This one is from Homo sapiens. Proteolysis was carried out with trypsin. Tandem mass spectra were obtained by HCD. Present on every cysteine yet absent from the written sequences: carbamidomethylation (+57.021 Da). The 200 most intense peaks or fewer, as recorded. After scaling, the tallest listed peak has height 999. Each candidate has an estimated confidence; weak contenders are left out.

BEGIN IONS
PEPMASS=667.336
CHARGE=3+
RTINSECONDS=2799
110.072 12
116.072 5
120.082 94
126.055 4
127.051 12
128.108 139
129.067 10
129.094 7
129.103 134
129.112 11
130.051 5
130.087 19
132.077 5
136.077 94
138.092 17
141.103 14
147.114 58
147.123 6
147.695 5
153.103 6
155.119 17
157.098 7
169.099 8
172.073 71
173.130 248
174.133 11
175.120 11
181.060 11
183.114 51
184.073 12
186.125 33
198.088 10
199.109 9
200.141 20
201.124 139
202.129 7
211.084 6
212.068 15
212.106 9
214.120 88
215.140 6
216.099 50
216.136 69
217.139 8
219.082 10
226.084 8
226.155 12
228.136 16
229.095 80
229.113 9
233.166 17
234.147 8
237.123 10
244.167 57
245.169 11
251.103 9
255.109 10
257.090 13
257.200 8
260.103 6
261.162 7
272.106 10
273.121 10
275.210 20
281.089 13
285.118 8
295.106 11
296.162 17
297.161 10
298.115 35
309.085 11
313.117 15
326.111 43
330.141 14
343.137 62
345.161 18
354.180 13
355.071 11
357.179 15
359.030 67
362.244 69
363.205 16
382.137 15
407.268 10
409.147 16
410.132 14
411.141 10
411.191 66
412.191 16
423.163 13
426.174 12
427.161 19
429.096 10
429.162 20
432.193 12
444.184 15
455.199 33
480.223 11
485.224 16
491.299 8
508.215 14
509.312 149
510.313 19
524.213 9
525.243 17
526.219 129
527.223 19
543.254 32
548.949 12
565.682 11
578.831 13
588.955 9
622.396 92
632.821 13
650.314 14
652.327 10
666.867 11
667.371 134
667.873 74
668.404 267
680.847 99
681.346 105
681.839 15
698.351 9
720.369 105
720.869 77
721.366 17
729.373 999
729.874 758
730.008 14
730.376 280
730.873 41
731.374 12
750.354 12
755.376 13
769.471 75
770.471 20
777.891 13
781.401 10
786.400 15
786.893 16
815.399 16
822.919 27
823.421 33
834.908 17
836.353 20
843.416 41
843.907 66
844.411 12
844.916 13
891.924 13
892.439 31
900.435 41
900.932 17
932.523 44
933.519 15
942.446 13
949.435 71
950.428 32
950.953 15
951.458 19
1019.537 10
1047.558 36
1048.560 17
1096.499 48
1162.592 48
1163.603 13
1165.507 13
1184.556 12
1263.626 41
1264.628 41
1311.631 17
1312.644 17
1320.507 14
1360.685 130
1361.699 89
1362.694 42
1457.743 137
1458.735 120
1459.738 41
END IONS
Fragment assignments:
y1: 147.114
y2: 275.210
y3: 362.244
y4: 509.312
y5: 622.396
y6: 769.471
y7: 932.523
y8: 1047.558
y9: 1162.592
y10: 1263.626
y11: 1360.685
y11++: 680.847
y12: 1457.743
y12++: 729.373
y13++: 786.400
y15++: 843.416
y16++: 900.435
y17++: 950.953
b2: 201.124
b6: 543.254
y1-H2O: 129.103
y1-NH3: 130.087
y2-H2O: 257.200
y4-H2O: 491.299
y12-H2O++: 720.369
y13-NH3++: 777.891
y15-NH3++: 834.908
y16-NH3++: 891.924
y17-NH3++: 942.446
b2-H2O: 183.114
b3-H2O: 297.161
b4-H2O: 354.180
b6-H2O: 525.243
a2: 173.130
internal-NG: 172.073
internal-TN-H2O: 198.088
internal-PT: 199.109
internal-NP: 212.106
internal-TN: 216.099
internal-SK: 216.136
internal-NGG: 229.095
internal-FI-CO: 233.166
internal-TNG-H2O: 255.109
internal-FI: 261.162
internal-TNG: 273.121
internal-PPT: 296.162
internal-TNGG: 330.141
internal-NGGN: 343.137
internal-FSK: 363.205
internal-PPTD: 411.191
internal-PTDD: 429.162
internal-PPTDD: 526.219
F immonium: 120.082
Y immonium: 136.077
a2 13C: 174.133
b2 13C: 202.129
internal-SK 13C: 217.139
internal-PPTD 13C: 412.191
y4 13C: 510.313
internal-PPTDD 13C: 527.223
y11++ 13C: 681.346
y12-H2O++ 13C: 720.869
y12-H2O++ 13C2: 721.366
y12++ 13C: 729.874
y12++ 13C2: 730.376
y12++ 13C3: 730.873
y6 13C: 770.471
y16++ 13C: 900.932
y7 13C: 933.519
y17++ 13C: 951.458
y8 13C: 1048.560
y9 13C: 1163.603
y10 13C: 1264.628
y11 13C: 1361.699
y11 13C2: 1362.694
y12 13C: 1458.735
y12 13C2: 1459.738
Putative IDs: {"VTNGGNPPTDDYFIFSKK": "almost certain, 99%"}
Modifications: none
Chemical formula: C91H134N22O29
Intensity explained: 71%
Cleavages seen: 16 of 17
Organism: Homo sapiens
Precursor neutral mass: 1998.986 Da
Stretches of unproven order: none